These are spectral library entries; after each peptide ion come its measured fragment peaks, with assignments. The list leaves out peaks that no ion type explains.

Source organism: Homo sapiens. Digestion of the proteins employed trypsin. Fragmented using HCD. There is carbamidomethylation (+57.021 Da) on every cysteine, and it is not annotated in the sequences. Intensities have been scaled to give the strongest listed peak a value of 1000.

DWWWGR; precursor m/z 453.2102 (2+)
159.093 / 266 imm(W)
175.120 / 87 y1
215.115 / 13 y2-NH3
232.142 / 111 y2
274.121 / 527 a2
284.105 / 140 b2-H2O
294.142 / 18 y4-NH3++
302.116 / 163 b2
302.657 / 10 y4++
345.174 / 36 internal-WW-CO
373.168 / 31 internal-WW
401.196 / 31 y3-NH3
418.223 / 420 y3
587.277 / 36 y4-NH3
604.304 / 1000 y4
Reliability: strong

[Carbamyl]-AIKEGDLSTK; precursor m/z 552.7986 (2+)
84.045 / 78 imm(E-H2O)
84.082 / 448 imm(K-NH3)
86.097 / 843 imm(L/I)
87.056 / 27 a1
101.108 / 25 imm(K)
102.056 / 67 imm(E)
115.051 / 40 b1
129.103 / 1000 y1-H2O
130.087 / 119 y1-NH3
147.113 / 196 y1
228.134 / 29 b2
230.150 / 26 y2-H2O
248.161 / 91 y2
302.098 / 24 internal-EGD
335.192 / 73 y3
339.204 / 29 b3-NH3
430.722 / 48 y8-NH3++
439.234 / 121 y8++
448.277 / 90 y4
544.286 / 30 p-NH3++
620.325 / 101 y6
731.356 / 49 y7-H2O
749.367 / 203 y7
877.464 / 121 y8
Reliability: very strong

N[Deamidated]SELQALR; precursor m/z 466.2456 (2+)
158.093 / 135 y1-NH3
175.072 / 230 a2
175.119 / 447 y1
185.056 / 148 b2-H2O
189.087 / 29 internal-SE-CO
199.071 / 128 internal-SE-H2O
203.067 / 153 b2
217.082 / 67 internal-SE
242.150 / 68 internal-LQ
271.177 / 63 y2-NH3
288.203 / 157 y2
313.187 / 58 internal-LQA
314.099 / 335 b3-H2O
332.109 / 199 b3
342.215 / 49 y3-NH3
359.241 / 540 y3
469.289 / 85 y4-H2O
470.273 / 224 y4-NH3
487.300 / 1000 y4
600.384 / 923 y5
711.417 / 85 y6-H2O
712.407 / 26 y6-NH3
729.427 / 599 y6
816.458 / 122 y7
Reliability: very strong